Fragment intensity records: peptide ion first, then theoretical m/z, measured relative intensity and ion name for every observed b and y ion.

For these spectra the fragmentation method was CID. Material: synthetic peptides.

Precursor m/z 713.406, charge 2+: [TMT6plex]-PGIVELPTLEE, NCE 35
277.103 6 y2
390.187 2 y3
497.328 8 b3
588.288 63 y5
596.397 10 b4
701.372 12 y6
725.440 16 b5
830.414 5 y7
838.524 100 b6
929.483 7 y8
1036.624 8 b8
1149.708 25 b9
1278.751 2 b10

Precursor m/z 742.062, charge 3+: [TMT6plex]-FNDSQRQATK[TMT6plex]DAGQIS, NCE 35
377.239 4 b1
475.251 2 y5
489.254 6 b6^2
491.282 2 b2
553.283 4 b7^2
560.314 8 y9^2
588.802 2 b8^2
606.308 62 b3
693.341 6 b4
702.394 4 y11^2
766.423 2 y12^2
809.939 100 y13^2
821.399 2 b5
867.453 6 y14^2
875.468 13 b11^2
910.986 2 b12^2
924.474 10 y15^2
939.497 4 b13^2
947.536 2 y7
1003.526 12 b14^2
1119.621 2 y9

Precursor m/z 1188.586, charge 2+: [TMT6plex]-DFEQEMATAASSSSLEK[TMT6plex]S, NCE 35
345.197 5 b1
463.308 17 y2
492.266 7 b2
592.350 9 y3
621.308 22 b3
684.364 1 y12^2
705.434 7 y4
749.367 22 b4
749.885 11 y13^2
792.466 16 y5
814.406 3 y14^2
878.409 58 b5
879.498 39 y6
942.957 10 y16^2
966.531 25 y7
1009.450 51 b6
1016.491 7 y17^2
1053.562 56 y8
1080.487 55 b7
1124.600 68 y9
1136.064 100 b17^2
1195.637 9 y10
1252.572 17 b9
1296.684 36 y11
1323.609 29 b10
1367.722 32 y12
1410.641 10 b11
1497.673 5 b12
1498.762 29 y13
1584.705 3 b13
1627.805 12 y14
1671.737 3 b14
1755.863 7 y15
1784.821 2 b15
1884.906 3 y16
1913.864 12 b16

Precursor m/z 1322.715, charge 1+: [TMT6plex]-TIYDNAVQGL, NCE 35
444.302 6 b2
607.365 9 b3
722.392 77 b4
836.435 27 b5
879.421 11 y8
907.472 63 b6
1006.541 100 b7
1134.599 88 b8
1191.621 28 b9